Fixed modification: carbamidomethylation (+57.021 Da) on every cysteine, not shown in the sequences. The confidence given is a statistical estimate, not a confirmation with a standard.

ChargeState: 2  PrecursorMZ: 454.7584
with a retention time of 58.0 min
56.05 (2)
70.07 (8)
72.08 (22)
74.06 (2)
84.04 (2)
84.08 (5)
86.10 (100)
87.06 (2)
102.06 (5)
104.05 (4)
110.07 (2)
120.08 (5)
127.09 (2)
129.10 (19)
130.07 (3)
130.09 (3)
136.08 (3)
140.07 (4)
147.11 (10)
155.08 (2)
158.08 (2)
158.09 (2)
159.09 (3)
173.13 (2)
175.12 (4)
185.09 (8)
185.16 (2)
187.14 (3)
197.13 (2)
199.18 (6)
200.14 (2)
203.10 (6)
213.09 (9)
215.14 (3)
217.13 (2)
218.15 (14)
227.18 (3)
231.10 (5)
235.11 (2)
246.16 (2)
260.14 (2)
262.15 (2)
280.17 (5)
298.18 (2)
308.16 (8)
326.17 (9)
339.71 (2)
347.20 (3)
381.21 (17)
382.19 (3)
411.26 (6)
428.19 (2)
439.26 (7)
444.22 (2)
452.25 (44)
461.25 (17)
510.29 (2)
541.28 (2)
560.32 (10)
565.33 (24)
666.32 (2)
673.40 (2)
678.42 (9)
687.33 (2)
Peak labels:
74.06 → imm(T)
84.04 → imm(E-H2O)
84.08 → imm(K-NH3)
86.10 → imm(L/I)
102.06 → a1
129.10 → y1-H2O
130.09 → y1-NH3
136.08 → imm(Y)
147.11 → y1
187.14 → int(TL-CO)
197.13 → int(TL-H2O)
199.18 → int(LL-CO)
200.14 → y2-H2O
203.10 → a2
213.09 → b2-H2O
215.14 → int(TL)
218.15 → y2
227.18 → int(LL)
231.10 → b2
235.11 → int(AY)
326.17 → b3-H2O
339.71 → y6^2+
381.21 → y3
439.26 → b4-H2O
452.25 → y4
510.29 → b5-H2O
565.33 → y5
678.42 → y6
Match: ETLLAYAK - 0.99
Mods: none; Calculated monoisotopic mass: 907.5015 Da; Error: +0.8 ppm; Explained intensity: 68%; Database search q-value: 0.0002; Protein match: Aminotransferase class I/classII large domain-containing protein (CNAG_01865, J9VXD3); Location: 317-324; Observed mass: 907.502 Da

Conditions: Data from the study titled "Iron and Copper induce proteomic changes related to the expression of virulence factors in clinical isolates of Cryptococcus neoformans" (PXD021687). The specimen is from Cryptococcus neoformans VNI. The sample: strain: clinical isolate 2807 (VNI); material: cytoplasmic protein extract of yeast cells; medium: minimal medium. Protease: trypsin. Data were collected on Q Exactive HF.